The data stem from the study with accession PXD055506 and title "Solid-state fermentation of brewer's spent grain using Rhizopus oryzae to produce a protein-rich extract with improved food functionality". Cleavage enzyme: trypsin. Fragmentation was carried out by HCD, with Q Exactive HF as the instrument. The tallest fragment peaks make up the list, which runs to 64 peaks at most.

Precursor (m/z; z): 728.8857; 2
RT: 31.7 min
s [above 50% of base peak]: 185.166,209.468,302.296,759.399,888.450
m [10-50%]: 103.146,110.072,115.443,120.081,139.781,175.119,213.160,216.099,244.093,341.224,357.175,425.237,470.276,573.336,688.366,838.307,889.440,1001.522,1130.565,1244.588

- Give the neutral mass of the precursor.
  The m/z less the proton mass (1.00728), all multiplied by 2, is 1455.757 Da.

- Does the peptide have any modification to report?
  No, nothing to report.

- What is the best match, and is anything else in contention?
  VLNELEADEVVAR
Reliability: very high, 99%

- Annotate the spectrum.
  175.12: y1 | 185.17: a2 | 213.16: b2 | 216.10: int NE-CO | 244.09: int NE | 357.18: int LNE | 573.34: y5 | 688.37: y6 | 759.40: y7 | 888.45: y8 | 1001.52: y9 | 1130.57: y10 | 1244.59: y11

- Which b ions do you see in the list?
  b2.

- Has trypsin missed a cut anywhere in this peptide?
  The peptide contains none.

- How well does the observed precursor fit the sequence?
  A theoretical m/z of 728.8857 puts the error at -0.1 ppm.